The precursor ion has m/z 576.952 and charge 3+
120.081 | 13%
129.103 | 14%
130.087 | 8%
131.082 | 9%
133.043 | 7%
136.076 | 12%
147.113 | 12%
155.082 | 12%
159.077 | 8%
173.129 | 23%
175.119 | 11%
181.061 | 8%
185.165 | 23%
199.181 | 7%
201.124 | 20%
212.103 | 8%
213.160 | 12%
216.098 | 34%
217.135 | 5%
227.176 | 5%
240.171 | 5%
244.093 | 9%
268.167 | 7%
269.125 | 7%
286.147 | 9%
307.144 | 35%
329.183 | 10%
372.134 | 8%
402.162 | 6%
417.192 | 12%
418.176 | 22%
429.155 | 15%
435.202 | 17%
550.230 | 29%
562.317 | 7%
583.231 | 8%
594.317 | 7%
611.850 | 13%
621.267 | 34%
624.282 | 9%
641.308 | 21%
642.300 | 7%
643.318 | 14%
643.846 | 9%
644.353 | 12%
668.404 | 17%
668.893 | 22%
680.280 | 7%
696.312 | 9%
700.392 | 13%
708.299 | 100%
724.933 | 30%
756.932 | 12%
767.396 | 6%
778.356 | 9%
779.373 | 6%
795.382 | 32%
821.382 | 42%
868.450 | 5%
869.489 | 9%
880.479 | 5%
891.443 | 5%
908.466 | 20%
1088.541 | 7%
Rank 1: LVGPNC[Carbamidomethyl]PGIISADQC[Carbamidomethyl]K
Assignment confidence: 0.99
PTMs: carbamidomethylation on C6 and carbamidomethylation on C15; Molecular formula: C72H121N21O24S2; Monoisotopic mass: 1727.8335 Da; Share of listed intensity explained: 69%; Cleavages seen: 10 of 15
Matched peaks: 129.103 = y1-H2O, 130.087 = y1-NH3, 131.082 = int(SA-CO), 133.043 = immonium C(cam), 147.113 = y1, 155.082 = int(GP), 159.077 = int(SA), 173.129 = int(IS-CO), 185.165 = a2, 199.181 = int(II-CO), 201.124 = int(IS), 212.103 = int(PN), 213.160 = b2, 216.098 = int(DQ-CO), 227.176 = int(II), 244.093 = int(DQ), 268.167 = int(PGI), 269.125 = int(GPN), 307.144 = y2, 372.134 = int(PNC[Carbamidomethyl]), 402.162 = int(SADQ), 417.192 = y3-H2O, 418.176 = y3-NH3, 429.155 = int(GPNC[Carbamidomethyl]), 435.202 = y3, 550.230 = y4, 621.267 = y5, 624.282 = b6-NH3, 641.308 = b6, 708.299 = y6, 778.356 = b8-NH3, 795.382 = b8, 821.382 = y7, 891.443 = b9-NH3, 908.466 = b9, 1088.541 = y10

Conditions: Digestion enzyme: trypsin. Fragmentation technique: HCD.